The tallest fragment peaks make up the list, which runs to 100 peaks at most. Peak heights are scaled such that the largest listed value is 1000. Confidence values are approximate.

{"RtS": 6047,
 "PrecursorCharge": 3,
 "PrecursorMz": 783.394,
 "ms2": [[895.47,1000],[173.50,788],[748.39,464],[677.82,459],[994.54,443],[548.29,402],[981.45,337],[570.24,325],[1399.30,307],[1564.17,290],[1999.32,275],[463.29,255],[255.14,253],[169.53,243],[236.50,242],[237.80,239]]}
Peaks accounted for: 548.29 y4; 748.39 y6; 895.47 y7; 994.54 y8; 677.82 b12²⁺
Shortlist: {"AELQHIATNDNFVFTVPEFR": "60%", "another sequence or form": "40%"}
Observed mass: 2347.160 Da

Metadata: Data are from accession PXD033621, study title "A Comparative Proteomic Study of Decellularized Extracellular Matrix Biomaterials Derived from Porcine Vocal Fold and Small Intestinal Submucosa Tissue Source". Taxonomy: Sus scrofa. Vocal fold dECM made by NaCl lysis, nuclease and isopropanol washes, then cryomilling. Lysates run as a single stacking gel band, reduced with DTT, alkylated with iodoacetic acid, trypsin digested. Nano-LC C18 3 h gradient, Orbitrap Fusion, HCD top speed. Recorded for this sample: material: vocal fold; treatment: native (not decellularized). Protein digestion was performed with trypsin. The data come from Orbitrap Fusion.